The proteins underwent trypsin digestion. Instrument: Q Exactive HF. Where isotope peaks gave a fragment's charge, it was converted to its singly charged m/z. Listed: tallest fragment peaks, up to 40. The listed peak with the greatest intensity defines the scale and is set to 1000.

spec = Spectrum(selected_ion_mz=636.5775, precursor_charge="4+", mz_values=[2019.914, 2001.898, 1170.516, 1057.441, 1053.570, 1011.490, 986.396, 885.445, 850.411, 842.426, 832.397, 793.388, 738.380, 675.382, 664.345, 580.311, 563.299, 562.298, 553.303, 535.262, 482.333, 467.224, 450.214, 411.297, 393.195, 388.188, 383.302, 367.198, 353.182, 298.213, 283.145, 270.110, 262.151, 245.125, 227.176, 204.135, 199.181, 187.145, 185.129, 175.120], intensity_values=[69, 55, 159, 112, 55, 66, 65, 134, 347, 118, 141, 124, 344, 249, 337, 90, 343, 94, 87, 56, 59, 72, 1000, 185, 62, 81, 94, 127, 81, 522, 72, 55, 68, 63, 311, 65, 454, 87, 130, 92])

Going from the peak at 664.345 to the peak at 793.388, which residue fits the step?
Subtraction gives 129.043, which matches the residue mass of glutamate (E) (129.043).

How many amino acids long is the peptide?
Residue count: 24.

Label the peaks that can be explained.
175.120: y1, 262.151: y2, 393.195: y3, 450.214: y4, 563.299: y5, 664.345: y6, 793.388: y7, 850.411: y8, 2019.914: y19, 227.176: b2, 298.213: b3, 411.297: b4, 245.125: y2-NH3, 388.188: y7-H2O^2+, 832.397: y8-H2O, 2001.898: y19-H2O, 199.181: a2, 383.302: a4, 185.129: internal IA

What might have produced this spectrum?
LIALLANGEFHSGEQLGETLGMSR
Match probability: 99%

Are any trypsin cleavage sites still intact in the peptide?
Missed cleavages: none.

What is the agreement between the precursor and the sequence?
The theoretical value, m/z 636.5785, yields a relative error of -1.6 ppm.

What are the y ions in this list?
y1, y2, y3, y4, y5, y6, y7, y8 and y19.